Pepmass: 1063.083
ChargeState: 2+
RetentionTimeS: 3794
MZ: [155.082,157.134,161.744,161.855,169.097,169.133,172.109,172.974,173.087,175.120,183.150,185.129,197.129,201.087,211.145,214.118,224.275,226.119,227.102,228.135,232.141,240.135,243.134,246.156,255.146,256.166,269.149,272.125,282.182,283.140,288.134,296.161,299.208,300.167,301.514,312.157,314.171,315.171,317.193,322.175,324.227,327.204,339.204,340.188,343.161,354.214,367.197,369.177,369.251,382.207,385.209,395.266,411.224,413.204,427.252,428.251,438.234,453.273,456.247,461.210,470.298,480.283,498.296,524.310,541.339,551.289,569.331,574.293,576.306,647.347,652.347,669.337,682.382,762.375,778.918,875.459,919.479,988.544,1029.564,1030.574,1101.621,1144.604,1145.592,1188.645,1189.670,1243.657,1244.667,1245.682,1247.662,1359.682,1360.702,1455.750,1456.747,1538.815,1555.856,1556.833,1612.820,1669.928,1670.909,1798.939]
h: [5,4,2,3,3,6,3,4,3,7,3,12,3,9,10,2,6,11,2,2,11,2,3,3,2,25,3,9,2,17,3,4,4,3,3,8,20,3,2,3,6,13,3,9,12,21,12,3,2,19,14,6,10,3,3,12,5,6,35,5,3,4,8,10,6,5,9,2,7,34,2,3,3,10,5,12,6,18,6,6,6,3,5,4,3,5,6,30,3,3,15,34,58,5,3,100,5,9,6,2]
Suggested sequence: AALAELPVDGSIILDAGTTAAR (firm, 99%)
Monoisotopic mass: 2124.1426 Da; Cleavages seen: 16 of 21; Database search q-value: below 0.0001; Observed mass: 2124.151 Da; Order not fixed by the main ion series: A1-L3, P7-V8, G17-T19
Labelled peaks:
1556.833,y16
456.247,b5
647.347,y7
1245.682,y13
256.166,b3
314.171,internal-LAE
988.544,y10
1360.702,y14
385.209,internal-ALAE
327.204,b4
875.459,y9
428.251,a5
185.129,internal-AL
211.145,internal-LP
411.224,internal-AELP
762.375,y8
569.331,b6
340.188,internal-ELP
201.087,internal-AE
1669.928,y17
272.125,internal-VDG
312.157,internal-PVD
576.306,y6
175.120,y1
1101.621,y11
169.133,internal-PV-CO
541.339,a6
919.479,b10-H2O
1538.815,y16-H2O
438.234,b5-H2O
778.918,y16++
157.134,internal-AL-CO
1188.645,y12
299.208,a4
296.161,internal-LAE-H2O
183.150,internal-LP-CO
369.177,internal-PVDG
322.175,internal-ELP-H2O
197.129,internal-PV
246.156,y2
427.252,internal-LAEL
300.167,y3-NH3
243.134,internal-EL
317.193,y3
1798.939,y18

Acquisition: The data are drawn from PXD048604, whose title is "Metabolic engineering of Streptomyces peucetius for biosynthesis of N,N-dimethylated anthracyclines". Sample from Streptomyces peucetius subsp. caesius. Digest: trypsin. Run on Q Exactive HF, fragmented with HCD.